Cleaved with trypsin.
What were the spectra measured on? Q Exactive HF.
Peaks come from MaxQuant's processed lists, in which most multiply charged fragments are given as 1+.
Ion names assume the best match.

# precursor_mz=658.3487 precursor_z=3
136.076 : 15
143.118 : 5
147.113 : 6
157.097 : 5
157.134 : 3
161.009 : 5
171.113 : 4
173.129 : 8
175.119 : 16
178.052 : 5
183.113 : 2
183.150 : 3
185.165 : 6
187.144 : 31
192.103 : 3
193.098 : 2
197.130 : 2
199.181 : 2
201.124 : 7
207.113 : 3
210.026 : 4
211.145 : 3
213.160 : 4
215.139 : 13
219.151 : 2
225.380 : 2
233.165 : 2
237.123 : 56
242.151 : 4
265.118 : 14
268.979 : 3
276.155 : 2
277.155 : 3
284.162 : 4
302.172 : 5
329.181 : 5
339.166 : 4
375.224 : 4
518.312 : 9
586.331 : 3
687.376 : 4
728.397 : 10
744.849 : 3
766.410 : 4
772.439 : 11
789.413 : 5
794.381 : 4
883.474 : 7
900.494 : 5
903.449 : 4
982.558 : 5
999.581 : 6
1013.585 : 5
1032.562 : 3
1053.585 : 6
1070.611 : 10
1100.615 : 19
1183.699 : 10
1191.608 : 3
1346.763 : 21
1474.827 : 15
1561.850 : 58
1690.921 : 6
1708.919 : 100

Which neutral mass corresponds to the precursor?
In daltons, 1972.024, from (m/z − 1.00728) × 3.

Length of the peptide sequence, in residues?
16 residues long.

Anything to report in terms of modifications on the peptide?
No, there is none to report.

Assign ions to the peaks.
  136.076 Imm-Y
  175.119 y(1)
  183.150 int(PL-CO)
  185.165 int(VI-CO)
  211.145 int(PL)
  213.160 int(VI)
  237.123 a(2)
  265.118 b(2)
  277.155 int(YI)
  518.312 y(4)
  982.558 y(8)-NH3
  999.581 y(8)
  1053.585 y(9)-NH3
  1070.611 y(9)
  1183.699 y(10)
  1346.763 y(11)
  1474.827 y(12)
  1561.850 y(13)
  1690.921 y(14)-H2O
  1708.919 y(14)

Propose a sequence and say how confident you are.
TYFSQYIAPLRDVIMR (prob. 99%)

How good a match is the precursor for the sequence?
By calculation the m/z is 658.3486, which means an error of +0.1 ppm.

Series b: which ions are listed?
b2.